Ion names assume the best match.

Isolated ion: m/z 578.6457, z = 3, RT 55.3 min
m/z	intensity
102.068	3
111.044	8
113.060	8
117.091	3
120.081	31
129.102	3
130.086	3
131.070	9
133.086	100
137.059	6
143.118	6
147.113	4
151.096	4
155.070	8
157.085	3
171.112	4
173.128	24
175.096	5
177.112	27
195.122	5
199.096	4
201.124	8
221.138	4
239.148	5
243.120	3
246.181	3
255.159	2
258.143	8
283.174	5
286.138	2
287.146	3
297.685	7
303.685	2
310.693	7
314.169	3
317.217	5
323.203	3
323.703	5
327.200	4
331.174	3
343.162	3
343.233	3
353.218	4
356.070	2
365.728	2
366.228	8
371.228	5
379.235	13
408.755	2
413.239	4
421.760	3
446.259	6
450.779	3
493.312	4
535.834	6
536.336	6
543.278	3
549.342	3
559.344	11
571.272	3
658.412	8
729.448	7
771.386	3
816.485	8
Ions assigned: 120.081 Imm-F, 129.102 y1-H2O, 130.086 y1-NH3, 147.113 y1, 173.128 a2, 201.124 b2, 246.181 y2, 258.143 b3, 286.138 internal-LGD, 314.169 internal-IEA, 317.217 y3, 343.162 internal-GLGD, 343.233 a4, 353.218 b4-H2O, 371.228 b4, 413.239 internal-AVIE, 446.259 y4, 543.278 b6, 559.344 y5, 658.412 y6, 729.448 y7, 771.386 b8, 816.485 y8
ID: SLGLGDLDFSAVIEAVK
Match confidence: 90%
Not ruled out: none found
Modified residues: none
Calculated mass: 1732.9247 Da
Precursor error: -5.4 ppm
Intensity explained: 34%
Bond coverage: 13 of 16
Stretches of unproven order: S1-L2, G5-D6, L7-D8

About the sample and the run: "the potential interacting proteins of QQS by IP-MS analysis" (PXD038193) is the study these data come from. Biological source: Arabidopsis thaliana. Sample details: material: anthers; time: flower stage 12-15; genotype: QQS overexpression (35S:QQS-Flag); extract: anti-FLAG immunoprecipitation. enzyme=trypsin. Precursors were fragmented using HCD; instrument: LTQ.